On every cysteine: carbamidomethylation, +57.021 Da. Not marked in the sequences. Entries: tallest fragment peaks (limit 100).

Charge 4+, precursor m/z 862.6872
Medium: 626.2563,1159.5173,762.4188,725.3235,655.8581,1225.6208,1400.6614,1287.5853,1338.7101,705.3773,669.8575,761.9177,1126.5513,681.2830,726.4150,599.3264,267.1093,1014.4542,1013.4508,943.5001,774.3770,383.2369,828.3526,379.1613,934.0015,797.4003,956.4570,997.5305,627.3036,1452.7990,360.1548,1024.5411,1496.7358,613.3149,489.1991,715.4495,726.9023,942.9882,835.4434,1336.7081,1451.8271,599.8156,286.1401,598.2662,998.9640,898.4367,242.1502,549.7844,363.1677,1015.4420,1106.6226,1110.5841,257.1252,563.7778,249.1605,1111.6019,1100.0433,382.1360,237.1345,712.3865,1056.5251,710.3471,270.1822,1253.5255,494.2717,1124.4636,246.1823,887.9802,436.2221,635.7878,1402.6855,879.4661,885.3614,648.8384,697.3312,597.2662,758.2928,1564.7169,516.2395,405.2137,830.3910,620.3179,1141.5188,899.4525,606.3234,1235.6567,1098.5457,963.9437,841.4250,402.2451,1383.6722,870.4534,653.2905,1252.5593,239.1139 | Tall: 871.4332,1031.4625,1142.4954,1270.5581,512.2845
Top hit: DLGEEHFKGLVLIAFSQYLQQCPFDEHVK (confidence 99%)
Precursor error: +6.6 ppm | Bond coverage: 22 of 28 | Protein's organism: Bos taurus
Annotated peaks:
246.1823: y2
383.2369: y3
512.2845: y4
627.3036: y5
774.3770: y6
871.4332: y7
436.2221: y7 2+
1031.4625: y8
516.2395: y8 2+
1159.5173: y9
1287.5853: y10
1400.6614: y11
998.9640: y16 2+
286.1401: b3
681.2830: b6
828.3526: b7
956.4570: b8
1013.4508: b9
1126.5513: b10
563.7778: b10 2+
1225.6208: b11
613.3149: b11 2+
1338.7101: b12
669.8575: b12 2+
761.9177: b14 2+
835.4434: b15 2+
942.9882: b17 2+
1024.5411: b18 2+
494.2717: y4-H2O
1014.4542: y8-NH3
1141.5188: y9-H2O
1142.4954: y9-NH3
1270.5581: y10-NH3
635.7878: y10-NH3 2+
870.4534: b16-NH3 2+
934.0015: b17-H2O 2+
1402.6855: b24-NH3 2+
653.2905: a6
237.1345: internal HV
239.1139: internal EH-CO
242.1502: internal LQ
257.1252: internal QQ
267.1093: internal EH
270.1822: internal GLV
360.1548: internal PFD
363.1677: internal FSQ
379.1613: internal SQY
382.1360: internal DEH
405.2137: internal QYL
489.1991: internal PFDE
626.2563: internal PFDEH
725.3235: internal PFDEHV
762.4188: b14 2+ 13C
Probable second peptide in the scan: MPCTEDYLSLILNR/2 at m/z 862.93, with y3 402.2451, y6 715.4495, y9 1106.6226, y10 1235.6567, y11 1336.7081, y12 1496.7358

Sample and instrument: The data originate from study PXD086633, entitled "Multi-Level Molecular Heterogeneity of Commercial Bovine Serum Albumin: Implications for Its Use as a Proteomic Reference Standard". Source organism: Bos taurus. Conditions of this sample: material: commercial serum albumin preparation; commercial source: VWR; extract: reduced, carbamidomethylated, trypsin digest. For digestion, trypsin was used. Fragmentation was carried out by HCD, with Q Exactive as the instrument.